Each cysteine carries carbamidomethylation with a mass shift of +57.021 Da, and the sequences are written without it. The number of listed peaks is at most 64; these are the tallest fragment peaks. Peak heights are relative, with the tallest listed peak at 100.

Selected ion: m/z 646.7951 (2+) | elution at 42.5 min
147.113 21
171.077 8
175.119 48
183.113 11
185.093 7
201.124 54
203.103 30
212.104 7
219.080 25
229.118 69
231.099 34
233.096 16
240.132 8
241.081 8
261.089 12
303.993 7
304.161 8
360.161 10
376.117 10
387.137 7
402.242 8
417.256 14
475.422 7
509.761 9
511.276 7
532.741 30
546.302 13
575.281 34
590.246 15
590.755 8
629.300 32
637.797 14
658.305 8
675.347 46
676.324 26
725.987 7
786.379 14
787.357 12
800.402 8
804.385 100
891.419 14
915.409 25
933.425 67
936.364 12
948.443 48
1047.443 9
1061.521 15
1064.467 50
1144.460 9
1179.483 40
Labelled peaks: y1 (147.113); a2 (201.124); b2 (229.118); internal-ME-CO (233.096); internal-ME (261.089); b3 (360.161); internal-DME (376.117); y3 (417.256); y8 2+ (532.741); y4 (546.302); y9 2+ (590.246); precursor-H2O 2+ (637.797); y5-NH3 (658.305); y5 (675.347); y6-H2O (786.379); y6-NH3 (787.357); y6 (804.385); y7-H2O (915.409); y7 (933.425); y8-NH3 (1047.443); y8 (1064.467); y9 (1179.483)
Sequence: LDMEEEERNK
Conf.: secure
Monoisotopic mass: 1291.5714 Da
Precursor error: +3.3 ppm
Share of listed intensity explained: 59%
Cleavages seen: 8 of 9
Protein match: Kinesin-like protein KIF3A (KIF3A, Q9Y496)
Precursor neutral mass: 1291.576 Da

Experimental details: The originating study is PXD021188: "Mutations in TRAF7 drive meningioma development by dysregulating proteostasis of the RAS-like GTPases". The biological source of the sample is Homo sapiens. The protease here was trypsin. MS used: Q Exactive HF.